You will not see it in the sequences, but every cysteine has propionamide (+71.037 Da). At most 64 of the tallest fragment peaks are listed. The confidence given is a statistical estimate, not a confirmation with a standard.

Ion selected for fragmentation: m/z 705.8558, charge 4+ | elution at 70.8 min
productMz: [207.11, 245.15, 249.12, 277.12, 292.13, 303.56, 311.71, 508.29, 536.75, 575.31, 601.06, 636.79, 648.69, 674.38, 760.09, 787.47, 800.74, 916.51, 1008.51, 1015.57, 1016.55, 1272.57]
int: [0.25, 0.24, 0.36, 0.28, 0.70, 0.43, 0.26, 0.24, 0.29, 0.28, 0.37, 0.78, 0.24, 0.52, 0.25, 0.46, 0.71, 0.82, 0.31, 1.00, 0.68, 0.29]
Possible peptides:
1. SGFEPASLKEEMGEEAIVELVENGKK (90%)
Formula: C122H198N30O44S
Explained intensity: 55%
Protein: Myosin-9 (MYH9, F1MQ37)
Neutral mass: 2819.394 Da
Order not shown by the fragments: S1-F3, P5-I17, E22-K26
What each peak is: 249.12 (int. FE-CO) | 277.12 (int. FE) | 292.13 (b3) | 508.29 (y9^2) | 575.31 (y5) | 674.38 (y6) | 787.47 (y7) | 800.74 (y22^3) | 916.51 (y8) | 1015.57 (y9)

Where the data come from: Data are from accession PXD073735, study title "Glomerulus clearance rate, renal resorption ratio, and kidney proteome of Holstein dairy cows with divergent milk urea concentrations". Organism: Bos taurus. Proteolysis: trypsin. For these measurements the instrument was Q Exactive HF.